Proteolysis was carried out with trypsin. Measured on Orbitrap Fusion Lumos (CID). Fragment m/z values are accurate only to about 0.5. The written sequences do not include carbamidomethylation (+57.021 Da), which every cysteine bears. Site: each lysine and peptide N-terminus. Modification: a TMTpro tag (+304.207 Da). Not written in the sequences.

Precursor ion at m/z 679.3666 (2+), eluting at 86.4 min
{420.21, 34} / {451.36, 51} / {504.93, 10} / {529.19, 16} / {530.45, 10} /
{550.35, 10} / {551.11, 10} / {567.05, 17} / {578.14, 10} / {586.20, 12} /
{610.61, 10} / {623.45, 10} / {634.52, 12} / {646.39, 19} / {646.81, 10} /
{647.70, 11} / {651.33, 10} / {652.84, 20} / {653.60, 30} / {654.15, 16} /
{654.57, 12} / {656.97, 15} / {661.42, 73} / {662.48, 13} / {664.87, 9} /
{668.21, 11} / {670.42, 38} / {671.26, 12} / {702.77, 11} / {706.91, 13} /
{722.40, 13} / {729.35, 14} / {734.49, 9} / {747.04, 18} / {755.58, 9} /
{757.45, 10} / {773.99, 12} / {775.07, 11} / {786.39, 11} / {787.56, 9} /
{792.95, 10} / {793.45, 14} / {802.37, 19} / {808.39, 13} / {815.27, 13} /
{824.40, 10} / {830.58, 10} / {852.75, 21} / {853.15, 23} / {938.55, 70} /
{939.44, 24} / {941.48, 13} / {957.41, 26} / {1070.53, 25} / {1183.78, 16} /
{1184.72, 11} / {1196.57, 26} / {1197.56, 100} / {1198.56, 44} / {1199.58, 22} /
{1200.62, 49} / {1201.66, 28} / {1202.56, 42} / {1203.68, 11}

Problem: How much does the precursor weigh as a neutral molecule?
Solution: The expression (m/z − 1.00728) × 2 evaluates to 1356.719 Da.

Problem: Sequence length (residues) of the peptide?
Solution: The peptide is 8 residues long.

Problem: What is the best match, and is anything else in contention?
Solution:
  DMMFQLLR - 0.95

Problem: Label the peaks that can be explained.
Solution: y7 = 938.55; parent-H2O++ = 670.42; b1 = 420.21; b5 = 957.41; b6 = 1070.53

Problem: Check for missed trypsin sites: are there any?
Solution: Missed sites: 0.

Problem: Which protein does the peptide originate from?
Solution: Cyclin-dependent kinase 6 (CDK6, Q00534), residues 124 to 131.